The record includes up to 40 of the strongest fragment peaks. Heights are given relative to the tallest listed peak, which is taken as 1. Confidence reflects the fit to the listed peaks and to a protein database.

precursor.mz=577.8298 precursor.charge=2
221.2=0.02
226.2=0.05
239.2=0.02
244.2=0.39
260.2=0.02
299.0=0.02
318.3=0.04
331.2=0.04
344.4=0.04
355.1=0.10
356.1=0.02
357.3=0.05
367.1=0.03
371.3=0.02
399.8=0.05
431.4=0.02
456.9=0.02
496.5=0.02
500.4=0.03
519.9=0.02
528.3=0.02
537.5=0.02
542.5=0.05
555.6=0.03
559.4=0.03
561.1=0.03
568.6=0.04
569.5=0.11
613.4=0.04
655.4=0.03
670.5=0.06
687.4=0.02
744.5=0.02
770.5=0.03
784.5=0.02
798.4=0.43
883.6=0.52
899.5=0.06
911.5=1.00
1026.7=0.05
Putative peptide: VRDELGQLPK, probability 0.99
Calculated monoisotopic mass: 1153.6455 Da
Precursor error: -0.4 ppm
Cleavages seen: 8 of 9
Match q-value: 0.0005
Measured neutral mass: 1153.645 Da
Peaks accounted for: 244.2 y2; 357.3 y3; 655.4 y6; 784.5 y7; 899.5 y8; 528.3 y9(2+); 371.3 b3; 500.4 b4; 613.4 b5; 670.5 b6; 798.4 b7; 911.5 b8; 226.2 y2-18; 239.2 b2-17; 770.5 a7; 883.6 a8

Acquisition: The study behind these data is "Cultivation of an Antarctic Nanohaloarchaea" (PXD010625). The sample: run type: fraction series; organism: Candidatus Nanohaloarchaeum antarcticus with Halorubrum lacusprofundi (enrichment co-culture); material: cells (whole cell protein extract); extract: SDS-PAGE gel slice, in-gel trypsin digest; fraction: gel slice 175-315 kDa. The proteins had been digested by trypsin. Data were collected on Orbitrap Fusion Lumos. Fragment masses are of low resolution, good to about 0.5 m/z.